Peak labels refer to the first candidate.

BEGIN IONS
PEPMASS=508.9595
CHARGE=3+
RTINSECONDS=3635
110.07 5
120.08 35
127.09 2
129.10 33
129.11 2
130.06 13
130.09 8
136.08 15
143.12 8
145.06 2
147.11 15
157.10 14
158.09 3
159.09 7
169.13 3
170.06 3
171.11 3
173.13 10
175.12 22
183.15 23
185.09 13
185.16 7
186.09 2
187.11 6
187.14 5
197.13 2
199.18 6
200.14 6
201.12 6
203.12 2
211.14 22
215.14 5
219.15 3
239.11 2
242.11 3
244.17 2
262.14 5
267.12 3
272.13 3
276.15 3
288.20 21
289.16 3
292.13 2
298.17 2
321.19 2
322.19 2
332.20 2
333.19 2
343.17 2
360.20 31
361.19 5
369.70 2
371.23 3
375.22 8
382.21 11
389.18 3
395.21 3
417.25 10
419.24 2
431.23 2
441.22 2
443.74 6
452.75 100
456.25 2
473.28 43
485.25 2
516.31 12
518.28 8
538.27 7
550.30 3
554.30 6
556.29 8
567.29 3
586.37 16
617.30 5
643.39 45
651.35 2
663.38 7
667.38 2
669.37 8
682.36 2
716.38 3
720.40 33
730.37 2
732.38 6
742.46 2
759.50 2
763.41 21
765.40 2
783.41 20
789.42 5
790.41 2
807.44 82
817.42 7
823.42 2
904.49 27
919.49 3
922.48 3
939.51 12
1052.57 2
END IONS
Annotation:
175.12  y1 +R
289.16  y2 +N
360.20  y3 +A
473.28  y4 +L
586.37  y5 +L
643.39  y6 +G
742.46  y7 +V
485.25  b4
556.29  b5 +A
669.37  b6 +L
783.41  b7 +N
939.51  b9 +VG
1052.57  b10 +L
158.09  y1-NH3
272.13  y2-NH3
343.17  y3-NH3
456.25  y4-NH3
538.27  b5-H2O
765.40  b7-H2O
922.48  b9-NH3
518.28  b10-NH3++
219.15  a2
110.07  immonium H
120.08  immonium F
129.11  immonium R
First choice: FVHTALNVGLLANR
Estimated confidence: 99%
Modifications: none
Formula: C69H113N21O18
Calculated mass: 1523.8572 Da
Precursor error: -0.4 ppm
Intensity explained: 30%
Backbone bonds with an ion: 10 of 13
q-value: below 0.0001
Protein: D-3-phosphoglycerate dehydrogenase (100116297, A0A7M7G255)
Location: 374-387
Order not fixed by the main ion series: F1-T4

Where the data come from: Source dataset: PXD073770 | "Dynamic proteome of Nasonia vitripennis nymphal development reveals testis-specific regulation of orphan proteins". The origin of the sample is Nasonia vitripennis. Protein cleavage by trypsin. Spectrometer: Q Exactive HF.